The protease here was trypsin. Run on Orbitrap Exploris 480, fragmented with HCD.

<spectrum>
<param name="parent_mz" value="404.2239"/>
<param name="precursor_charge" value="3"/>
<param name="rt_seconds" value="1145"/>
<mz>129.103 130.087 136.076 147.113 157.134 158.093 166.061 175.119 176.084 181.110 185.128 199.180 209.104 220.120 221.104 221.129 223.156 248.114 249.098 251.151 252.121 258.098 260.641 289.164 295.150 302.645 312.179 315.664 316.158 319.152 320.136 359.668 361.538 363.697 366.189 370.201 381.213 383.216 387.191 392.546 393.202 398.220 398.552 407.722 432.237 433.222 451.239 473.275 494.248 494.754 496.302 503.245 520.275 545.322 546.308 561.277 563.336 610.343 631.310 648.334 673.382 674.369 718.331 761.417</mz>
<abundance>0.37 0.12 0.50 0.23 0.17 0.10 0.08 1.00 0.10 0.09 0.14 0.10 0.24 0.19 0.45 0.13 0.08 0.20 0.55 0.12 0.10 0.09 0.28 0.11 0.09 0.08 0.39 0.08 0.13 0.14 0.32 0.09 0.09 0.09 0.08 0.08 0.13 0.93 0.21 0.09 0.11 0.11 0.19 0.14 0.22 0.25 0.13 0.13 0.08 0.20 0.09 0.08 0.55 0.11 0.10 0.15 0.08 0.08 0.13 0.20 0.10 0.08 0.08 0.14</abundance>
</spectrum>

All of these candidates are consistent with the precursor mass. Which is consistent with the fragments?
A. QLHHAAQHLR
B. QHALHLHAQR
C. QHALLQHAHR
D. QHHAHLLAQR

QHALLQHAHR, candidate C.

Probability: 0.99
Fragment ions:
AL-CO internal	157.134
y1-NH3	158.093
y1	175.119
HA-CO internal	181.110
AL internal	185.128
HA internal	209.104
b2-H2O	248.114
b2-NH3	249.098
y4++	260.641
y2-NH3	295.150
y2	312.179
y5-NH3++	316.158
b3-H2O	319.152
b3-NH3	320.136
y9+++	361.538
y3-NH3	366.189
y6++	381.213
y3	383.216
precursor-H2O+++	398.220
precursor-NH3+++	398.552
b4-H2O	432.237
b4-NH3	433.222
y8++	473.275
y4-NH3	503.245
y4	520.275
b5-H2O	545.322
b5-NH3	546.308
b5	563.336
y5-NH3	631.310
y5	648.334
b6-H2O	673.382
b6-NH3	674.369
y6	761.417